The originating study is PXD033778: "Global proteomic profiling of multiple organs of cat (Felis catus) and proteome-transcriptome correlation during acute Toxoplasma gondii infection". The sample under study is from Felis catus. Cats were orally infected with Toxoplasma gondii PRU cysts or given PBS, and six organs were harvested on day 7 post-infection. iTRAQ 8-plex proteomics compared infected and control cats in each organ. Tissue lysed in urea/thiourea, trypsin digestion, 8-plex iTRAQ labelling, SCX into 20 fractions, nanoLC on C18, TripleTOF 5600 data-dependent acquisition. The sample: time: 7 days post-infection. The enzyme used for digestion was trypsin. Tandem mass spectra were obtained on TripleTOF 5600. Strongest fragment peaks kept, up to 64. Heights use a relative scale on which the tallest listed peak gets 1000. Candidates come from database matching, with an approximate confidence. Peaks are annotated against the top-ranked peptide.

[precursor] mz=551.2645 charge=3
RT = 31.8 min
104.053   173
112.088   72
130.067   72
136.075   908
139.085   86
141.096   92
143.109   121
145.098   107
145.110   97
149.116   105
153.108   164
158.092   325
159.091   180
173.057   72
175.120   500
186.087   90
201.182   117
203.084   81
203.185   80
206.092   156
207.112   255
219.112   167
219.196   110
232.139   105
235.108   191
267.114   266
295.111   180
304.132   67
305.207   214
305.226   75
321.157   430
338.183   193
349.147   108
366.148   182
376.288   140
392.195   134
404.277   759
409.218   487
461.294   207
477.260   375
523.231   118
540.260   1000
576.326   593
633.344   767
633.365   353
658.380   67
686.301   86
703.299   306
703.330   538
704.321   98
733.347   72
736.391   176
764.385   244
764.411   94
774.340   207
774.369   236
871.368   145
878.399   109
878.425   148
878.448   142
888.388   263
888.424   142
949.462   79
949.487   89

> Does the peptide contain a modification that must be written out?
Yes. The peptide carries the following: an iTRAQ 8-plex tag on the N-terminus.

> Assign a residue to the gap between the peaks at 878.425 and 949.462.
The spacing of 71.037 matches alanine (A), whose residue mass is 71.037.

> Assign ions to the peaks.
  175.120 y1
  338.183 y2
  409.218 y3
  540.260 y4
  703.330 y5
  774.369 y6
  888.388 y7
  404.277 b1
  461.294 b2
  576.326 b3
  633.344 b4
  764.385 b5
  878.425 b6
  949.462 b7
  158.092 y1-17
  321.157 y2-17
  392.195 y3-17
  523.231 y4-17
  686.301 y5-17
  871.368 y7-17
  376.288 a1
  736.391 a5
  186.087 int(NA)
  203.084 int(MA)
  207.112 int(AY-28)
  235.108 int(AY)
  267.114 int(YM-28)
  295.111 int(YM)
  349.147 int(NAY)
  366.148 int(AYM)
  104.053 imm. M
  136.075 imm. Y

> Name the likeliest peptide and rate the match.
1) (itraq8)-VGDGMNAYMAYR (very strong)